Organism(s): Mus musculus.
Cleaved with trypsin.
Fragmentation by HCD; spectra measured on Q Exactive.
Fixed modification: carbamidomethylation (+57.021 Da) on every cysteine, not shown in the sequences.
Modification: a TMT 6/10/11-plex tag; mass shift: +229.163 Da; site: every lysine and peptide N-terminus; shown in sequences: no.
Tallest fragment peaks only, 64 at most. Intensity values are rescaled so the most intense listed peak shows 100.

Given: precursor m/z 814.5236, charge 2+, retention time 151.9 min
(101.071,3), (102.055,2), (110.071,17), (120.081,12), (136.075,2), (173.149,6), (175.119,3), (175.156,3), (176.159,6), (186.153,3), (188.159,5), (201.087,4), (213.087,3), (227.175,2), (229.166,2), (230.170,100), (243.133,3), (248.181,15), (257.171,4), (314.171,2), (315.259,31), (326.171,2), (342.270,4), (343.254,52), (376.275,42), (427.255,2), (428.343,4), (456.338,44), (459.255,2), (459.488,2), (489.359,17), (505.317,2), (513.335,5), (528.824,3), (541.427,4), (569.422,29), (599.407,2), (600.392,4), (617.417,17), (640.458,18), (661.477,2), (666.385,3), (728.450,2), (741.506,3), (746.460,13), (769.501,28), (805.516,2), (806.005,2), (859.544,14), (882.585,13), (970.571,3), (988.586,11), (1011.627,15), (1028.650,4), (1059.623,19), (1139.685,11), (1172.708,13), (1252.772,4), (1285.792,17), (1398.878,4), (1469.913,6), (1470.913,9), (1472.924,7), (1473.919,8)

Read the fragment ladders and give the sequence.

The precursor is at m/z 814.5236, its charge is 2+, and its neutral mass is 1627.033 Da.

We read the y series from the C-terminus, starting from water plus a proton (19.018):
y1 376.275: +357.257 = K(+229.16)
y2 489.359: +113.084 = L/I
y3 617.417: +128.058 = Q
y4 746.460: +129.043 = E
y5 859.544: +113.084 = L/I
y6 988.586: +129.042 = E
y7 1059.623: +71.037 = A
y8 1172.708: +113.085 = L/I
y9 1285.792: +113.084 = L/I
The whole peptide (MH+) lies 342.25 above the last y ion, matching L/I with the terminal +229.16

In the b series, reading runs from the N-terminus and begins at a proton (1.007):
b1 343.254: +342.247 = L/I with the terminal +229.16
b2 456.338: +113.084 = L/I
b3 569.422: +113.084 = L/I
b4 640.458: +71.036 = A
b5 769.501: +129.043 = E
b6 882.585: +113.084 = L/I
b7 1011.627: +129.042 = E
b8 1139.685: +128.058 = Q
b9 1252.772: +113.087 = L/I
What remains between the final b ion and the whole peptide (MH+, less water)? 357.26 = K(+229.16)

This spectrum was matched to ILLAELEQLK, which has a computed mass of 1627.033 Da. The masses do not tell L from I, so that choice is not read from the ladders.

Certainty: 99%
Labelled peaks: y1 +K 376.275, y2 +L 489.359, y3 +Q 617.417, y4 +E 746.460, y5 +L 859.544, y6 +E 988.586, y7 +A 1059.623, y8 +L 1172.708, y9 +L 1285.792, b1 +I 343.254, b2 +L 456.338, b3 +L 569.422, b4 +A 640.458, b5 +E 769.501, b6 +L 882.585, b7 +E 1011.627, b8 +Q 1139.685, b9 +L 1252.772, y3-H2O 599.407, y3-NH3 600.392, y4-H2O 728.450, y6-H2O 970.571, a1 315.259, a2 428.343, a3 541.427, a5 741.506, precursor-H2O²⁺ 805.516, precursor-NH3²⁺ 806.005, int(AE) 201.087, int(LL) 227.175, int(EL) 243.133, int(LAE) 314.171, int(LLAE) 427.255, immonium Q 101.071, immonium E 102.055, cleaved tag 230.170